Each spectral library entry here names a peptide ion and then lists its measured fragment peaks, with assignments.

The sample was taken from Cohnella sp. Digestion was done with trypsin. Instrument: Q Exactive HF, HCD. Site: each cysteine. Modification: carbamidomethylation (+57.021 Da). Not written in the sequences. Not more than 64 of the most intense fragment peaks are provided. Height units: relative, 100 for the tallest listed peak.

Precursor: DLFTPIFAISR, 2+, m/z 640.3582
120.081	49	imm F
129.103	4	?
134.994	6	?
167.028	4	?
175.119	5	y1
183.150	7	int. PI-CO
184.073	4	?
199.180	9	?
201.124	55	a2
211.144	8	int. PI
221.130	9	int. FT-CO
227.176	4	?
229.119	48	b2
229.948	3	?
249.124	12	int. FT
303.524	23	?
331.167	5	?
376.190	13	b3
402.243	25	y7++
446.274	7	y4
452.772	6	y8++
477.234	9	b4
517.297	13	y9-H2O++
593.341	17	y5
798.405	4	?
803.477	100	y7
860.518	5	?
904.524	34	y8
924.505	4	?
1051.594	21	y9
ID confidence: 0.99